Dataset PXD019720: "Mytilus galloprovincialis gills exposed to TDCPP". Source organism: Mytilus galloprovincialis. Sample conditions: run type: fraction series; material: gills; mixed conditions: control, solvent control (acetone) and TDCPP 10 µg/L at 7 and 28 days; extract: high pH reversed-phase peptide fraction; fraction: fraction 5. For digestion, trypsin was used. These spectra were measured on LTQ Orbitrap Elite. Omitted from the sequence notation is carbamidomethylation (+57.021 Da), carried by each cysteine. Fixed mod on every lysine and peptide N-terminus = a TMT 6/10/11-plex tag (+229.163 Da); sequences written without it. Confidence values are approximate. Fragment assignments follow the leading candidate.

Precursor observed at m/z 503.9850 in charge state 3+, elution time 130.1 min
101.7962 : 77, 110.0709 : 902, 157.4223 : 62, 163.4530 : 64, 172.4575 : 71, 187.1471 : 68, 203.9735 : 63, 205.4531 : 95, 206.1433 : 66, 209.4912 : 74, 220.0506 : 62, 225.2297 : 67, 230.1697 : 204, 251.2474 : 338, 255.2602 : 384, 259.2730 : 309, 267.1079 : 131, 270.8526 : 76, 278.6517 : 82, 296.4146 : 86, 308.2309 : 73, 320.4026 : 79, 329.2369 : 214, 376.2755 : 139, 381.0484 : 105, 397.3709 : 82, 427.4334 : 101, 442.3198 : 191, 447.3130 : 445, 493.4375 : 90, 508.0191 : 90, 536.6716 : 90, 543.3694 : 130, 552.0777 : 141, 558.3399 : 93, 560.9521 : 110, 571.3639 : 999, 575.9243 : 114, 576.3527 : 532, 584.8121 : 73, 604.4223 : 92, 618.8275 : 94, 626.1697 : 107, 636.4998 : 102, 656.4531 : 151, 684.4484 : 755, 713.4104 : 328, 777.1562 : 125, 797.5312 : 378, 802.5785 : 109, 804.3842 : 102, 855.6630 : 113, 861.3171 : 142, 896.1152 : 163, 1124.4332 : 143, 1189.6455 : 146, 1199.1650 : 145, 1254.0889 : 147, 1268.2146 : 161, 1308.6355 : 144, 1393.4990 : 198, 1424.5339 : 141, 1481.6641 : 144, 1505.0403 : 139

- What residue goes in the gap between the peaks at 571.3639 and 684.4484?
  That is a gap of 113.0845, so it matches leucine or isoleucine (L/I) (residue mass 113.0841).

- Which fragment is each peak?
  110.0709	immonium H
230.1697	tag ion
267.1079	HE internal
329.2369	b_1
376.2755	y_1
442.3198	b_2
447.3130	y_2
543.3694	a_3
558.3399	y_3-H2O
571.3639	b_3
576.3527	y_3
656.4531	a_4
684.4484	b_4
713.4104	y_4
797.5312	b_5

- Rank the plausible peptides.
  VLELIHEAK
Probability: 99%